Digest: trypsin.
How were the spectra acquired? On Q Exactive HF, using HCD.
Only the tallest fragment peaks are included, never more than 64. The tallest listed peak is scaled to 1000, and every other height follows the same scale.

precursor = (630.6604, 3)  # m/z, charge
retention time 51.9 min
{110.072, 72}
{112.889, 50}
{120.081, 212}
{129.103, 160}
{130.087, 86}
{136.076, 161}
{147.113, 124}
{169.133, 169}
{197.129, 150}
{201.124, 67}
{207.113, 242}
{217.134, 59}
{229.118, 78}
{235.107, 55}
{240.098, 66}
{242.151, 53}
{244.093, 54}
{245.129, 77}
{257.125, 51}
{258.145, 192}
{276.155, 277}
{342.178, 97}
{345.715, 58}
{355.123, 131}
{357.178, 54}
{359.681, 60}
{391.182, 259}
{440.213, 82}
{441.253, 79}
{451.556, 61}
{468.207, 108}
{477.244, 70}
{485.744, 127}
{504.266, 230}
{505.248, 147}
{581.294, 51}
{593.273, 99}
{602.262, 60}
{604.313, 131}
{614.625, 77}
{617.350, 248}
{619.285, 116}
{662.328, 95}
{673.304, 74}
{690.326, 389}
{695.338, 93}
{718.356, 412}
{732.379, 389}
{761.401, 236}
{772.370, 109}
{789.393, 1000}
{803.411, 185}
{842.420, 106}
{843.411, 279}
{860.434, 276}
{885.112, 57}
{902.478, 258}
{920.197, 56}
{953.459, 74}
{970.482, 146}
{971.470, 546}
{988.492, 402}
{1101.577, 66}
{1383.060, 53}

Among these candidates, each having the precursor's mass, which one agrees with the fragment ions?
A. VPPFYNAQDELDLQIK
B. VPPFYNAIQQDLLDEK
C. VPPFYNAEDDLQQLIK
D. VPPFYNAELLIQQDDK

VPPFYNAIQQDLLDEK, labeled B.

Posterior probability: 0.99
Annotated peaks: y1+ 147.113, y2+ 276.155, y3+ 391.182, y4+ 504.266, y5+ 617.350, y6+ 732.379, y7+ 860.434, y8+ 988.492, y9+ 1101.577, b2+ 197.129, b4+ 441.253, b5+ 604.313, b6+ 718.356, b7+ 789.393, b8+ 902.478, y1-H2O+ 129.103, y1-NH3+ 130.087, y2-H2O+ 258.145, y7-H2O+ 842.420, y7-NH3+ 843.411, y8-H2O+ 970.482, y8-NH3+ 971.470, y8-H2O++ 485.744, b7-NH3+ 772.370, a2+ 169.133, a7+ 761.401, int(DL-CO) 201.124, int(PF-CO) 217.134, int(DL) 229.118, int(IQ) 242.151, int(QD) 244.093, int(PF) 245.129, int(QQ) 257.125, int(QDL) 357.178, int(PPFY) 505.248, int(PFYNA) 593.273, int(PPFYN) 619.285, int(PPFYNA) 690.326, imm F 120.081, imm Y 136.076